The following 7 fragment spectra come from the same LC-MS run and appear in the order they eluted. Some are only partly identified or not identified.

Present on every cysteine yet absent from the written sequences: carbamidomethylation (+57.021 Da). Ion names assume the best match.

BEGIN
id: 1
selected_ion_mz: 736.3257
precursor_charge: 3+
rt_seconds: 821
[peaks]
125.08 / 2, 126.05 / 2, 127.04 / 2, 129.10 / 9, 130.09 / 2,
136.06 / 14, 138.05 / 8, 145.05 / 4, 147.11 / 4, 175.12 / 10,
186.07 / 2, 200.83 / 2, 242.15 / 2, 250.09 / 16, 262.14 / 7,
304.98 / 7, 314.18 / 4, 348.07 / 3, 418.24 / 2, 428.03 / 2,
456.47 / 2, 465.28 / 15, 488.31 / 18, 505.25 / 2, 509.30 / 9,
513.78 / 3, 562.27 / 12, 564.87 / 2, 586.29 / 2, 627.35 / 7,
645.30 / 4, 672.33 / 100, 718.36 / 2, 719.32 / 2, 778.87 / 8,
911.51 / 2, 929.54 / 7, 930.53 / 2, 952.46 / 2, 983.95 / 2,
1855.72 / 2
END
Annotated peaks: no ion series assigned
Ranked matches: unassigned

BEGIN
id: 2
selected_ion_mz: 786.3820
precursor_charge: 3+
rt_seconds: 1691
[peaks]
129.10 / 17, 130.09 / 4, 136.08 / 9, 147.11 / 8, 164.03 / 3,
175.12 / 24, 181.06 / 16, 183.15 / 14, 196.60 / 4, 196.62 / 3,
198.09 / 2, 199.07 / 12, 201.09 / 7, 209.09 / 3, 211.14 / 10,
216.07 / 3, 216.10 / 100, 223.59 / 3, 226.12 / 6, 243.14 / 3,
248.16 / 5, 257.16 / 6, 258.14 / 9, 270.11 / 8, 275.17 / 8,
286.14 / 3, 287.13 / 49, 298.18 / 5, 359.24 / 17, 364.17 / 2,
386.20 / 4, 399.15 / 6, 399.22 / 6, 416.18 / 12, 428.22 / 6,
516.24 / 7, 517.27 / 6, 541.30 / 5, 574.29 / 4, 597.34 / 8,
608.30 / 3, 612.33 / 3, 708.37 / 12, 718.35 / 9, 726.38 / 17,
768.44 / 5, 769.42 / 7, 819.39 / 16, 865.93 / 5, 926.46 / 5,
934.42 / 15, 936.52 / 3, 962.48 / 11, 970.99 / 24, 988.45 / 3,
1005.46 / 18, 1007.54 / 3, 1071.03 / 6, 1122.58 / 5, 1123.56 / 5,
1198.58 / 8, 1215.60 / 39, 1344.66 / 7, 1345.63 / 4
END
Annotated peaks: no ion series assigned
Ranked matches: none found

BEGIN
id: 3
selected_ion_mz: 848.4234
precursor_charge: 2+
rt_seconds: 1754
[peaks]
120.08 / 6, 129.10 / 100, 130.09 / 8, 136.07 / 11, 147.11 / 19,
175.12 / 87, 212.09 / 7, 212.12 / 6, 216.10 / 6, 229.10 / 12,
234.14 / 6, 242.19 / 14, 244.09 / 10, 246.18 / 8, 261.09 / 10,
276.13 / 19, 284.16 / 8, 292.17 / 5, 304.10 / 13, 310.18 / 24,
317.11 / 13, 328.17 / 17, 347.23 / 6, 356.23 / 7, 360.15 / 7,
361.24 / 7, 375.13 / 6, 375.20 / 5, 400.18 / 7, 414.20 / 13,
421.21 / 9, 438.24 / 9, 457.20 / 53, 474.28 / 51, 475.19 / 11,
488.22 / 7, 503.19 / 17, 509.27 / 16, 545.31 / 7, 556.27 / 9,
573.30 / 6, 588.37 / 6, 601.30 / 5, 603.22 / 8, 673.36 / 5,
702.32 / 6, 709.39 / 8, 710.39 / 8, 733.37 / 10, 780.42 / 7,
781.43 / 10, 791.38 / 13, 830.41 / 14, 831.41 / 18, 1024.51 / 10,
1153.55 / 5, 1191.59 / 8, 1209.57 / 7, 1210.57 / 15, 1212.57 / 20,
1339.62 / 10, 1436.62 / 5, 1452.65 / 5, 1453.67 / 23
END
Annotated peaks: no ion series assigned
Ranked matches: unknown

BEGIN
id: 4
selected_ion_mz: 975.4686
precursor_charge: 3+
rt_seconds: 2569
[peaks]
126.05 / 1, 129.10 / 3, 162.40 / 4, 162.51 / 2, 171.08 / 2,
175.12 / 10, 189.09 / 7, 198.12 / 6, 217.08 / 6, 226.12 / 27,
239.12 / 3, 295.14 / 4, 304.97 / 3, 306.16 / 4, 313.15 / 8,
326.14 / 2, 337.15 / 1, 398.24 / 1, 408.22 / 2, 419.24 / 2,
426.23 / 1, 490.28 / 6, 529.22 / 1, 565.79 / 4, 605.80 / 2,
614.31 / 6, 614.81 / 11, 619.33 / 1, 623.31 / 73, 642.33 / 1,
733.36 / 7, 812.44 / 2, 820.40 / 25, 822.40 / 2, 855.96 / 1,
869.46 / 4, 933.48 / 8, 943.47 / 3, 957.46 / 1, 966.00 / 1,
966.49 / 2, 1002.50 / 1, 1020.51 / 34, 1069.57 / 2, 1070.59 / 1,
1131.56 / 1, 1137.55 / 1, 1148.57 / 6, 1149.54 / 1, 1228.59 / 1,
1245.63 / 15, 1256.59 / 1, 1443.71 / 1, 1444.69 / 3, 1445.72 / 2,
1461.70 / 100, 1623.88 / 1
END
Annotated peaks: no ion series assigned
Ranked matches: unassigned

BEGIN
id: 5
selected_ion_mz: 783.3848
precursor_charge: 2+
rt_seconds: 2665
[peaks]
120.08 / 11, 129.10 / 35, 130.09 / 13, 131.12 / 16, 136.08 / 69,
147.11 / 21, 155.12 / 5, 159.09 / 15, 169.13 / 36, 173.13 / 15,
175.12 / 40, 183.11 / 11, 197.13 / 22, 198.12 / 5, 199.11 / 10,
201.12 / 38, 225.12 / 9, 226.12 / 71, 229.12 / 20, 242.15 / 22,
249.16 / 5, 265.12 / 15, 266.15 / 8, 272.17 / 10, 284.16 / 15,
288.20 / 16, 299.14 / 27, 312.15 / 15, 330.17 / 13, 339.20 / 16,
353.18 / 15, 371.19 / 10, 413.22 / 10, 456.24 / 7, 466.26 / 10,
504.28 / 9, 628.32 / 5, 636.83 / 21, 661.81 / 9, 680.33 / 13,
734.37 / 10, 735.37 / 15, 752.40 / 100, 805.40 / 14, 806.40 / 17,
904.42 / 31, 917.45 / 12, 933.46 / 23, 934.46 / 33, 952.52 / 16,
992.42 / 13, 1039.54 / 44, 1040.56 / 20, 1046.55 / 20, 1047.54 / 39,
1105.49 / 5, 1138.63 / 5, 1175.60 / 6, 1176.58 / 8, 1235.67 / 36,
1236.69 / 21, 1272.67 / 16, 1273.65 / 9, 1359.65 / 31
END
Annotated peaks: no ion series assigned
Ranked matches: not identified
A peptide near this m/z would explain some peaks: EVTPVSSIPIETHR, charge 2, m/z 782.92; its peaks: y(1) 175.12, b(2) 229.12, b(3) 330.17, y(3) 413.22, y(6) 752.40, y(8) 952.52, y(10) 1138.63, y(11) 1235.67

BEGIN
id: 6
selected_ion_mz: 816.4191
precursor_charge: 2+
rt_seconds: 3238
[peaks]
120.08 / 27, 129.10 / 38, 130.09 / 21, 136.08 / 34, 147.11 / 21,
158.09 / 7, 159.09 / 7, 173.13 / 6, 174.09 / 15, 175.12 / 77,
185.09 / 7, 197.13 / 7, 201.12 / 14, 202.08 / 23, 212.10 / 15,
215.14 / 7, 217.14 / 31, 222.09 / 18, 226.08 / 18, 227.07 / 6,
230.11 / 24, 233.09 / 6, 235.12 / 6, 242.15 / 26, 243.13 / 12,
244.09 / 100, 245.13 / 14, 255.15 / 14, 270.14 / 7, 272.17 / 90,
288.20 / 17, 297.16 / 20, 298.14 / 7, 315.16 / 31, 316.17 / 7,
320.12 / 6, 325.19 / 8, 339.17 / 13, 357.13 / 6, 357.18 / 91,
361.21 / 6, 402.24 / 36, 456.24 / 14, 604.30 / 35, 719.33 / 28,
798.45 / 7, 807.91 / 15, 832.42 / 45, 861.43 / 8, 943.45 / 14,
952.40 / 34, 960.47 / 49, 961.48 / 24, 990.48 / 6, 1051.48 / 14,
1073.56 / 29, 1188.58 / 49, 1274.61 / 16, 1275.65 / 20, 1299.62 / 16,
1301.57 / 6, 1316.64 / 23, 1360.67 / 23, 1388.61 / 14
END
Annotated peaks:
* 175.12 = y(1)
* 272.17 = y(2)
* 990.48 = b(8)
* 1360.67 = b(11)
* 158.09 = y(1)-NH3
* 255.15 = y(2)-NH3
* 807.91 = p-NH3 2+
* 136.08 = immonium Y
Ranked matches:
* RYVLEEAEQLEPR: more likely than not

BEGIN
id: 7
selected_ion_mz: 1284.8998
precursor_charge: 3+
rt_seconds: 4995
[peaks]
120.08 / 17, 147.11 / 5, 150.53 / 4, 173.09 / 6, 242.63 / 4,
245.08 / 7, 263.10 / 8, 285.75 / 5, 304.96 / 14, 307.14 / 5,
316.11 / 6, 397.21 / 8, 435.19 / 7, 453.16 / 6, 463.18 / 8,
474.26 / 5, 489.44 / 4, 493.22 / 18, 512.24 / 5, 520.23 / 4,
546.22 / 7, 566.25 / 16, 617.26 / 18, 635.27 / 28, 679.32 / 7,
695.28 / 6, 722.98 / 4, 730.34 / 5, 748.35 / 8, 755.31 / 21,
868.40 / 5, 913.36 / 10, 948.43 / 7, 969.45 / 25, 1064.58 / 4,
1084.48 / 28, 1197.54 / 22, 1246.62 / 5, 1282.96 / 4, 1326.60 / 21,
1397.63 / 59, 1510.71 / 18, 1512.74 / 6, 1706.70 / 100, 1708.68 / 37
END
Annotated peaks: no ion series assigned
Ranked matches: none found

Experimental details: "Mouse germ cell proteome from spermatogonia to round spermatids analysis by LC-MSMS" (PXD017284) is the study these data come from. organism=Mus musculus. Recorded for this sample: material: male germ cells; time: round spermatids; fraction: fraction 1. The protease used was trypsin. The mass spectrometer used was Q Exactive HF, with HCD as the fragmentation method.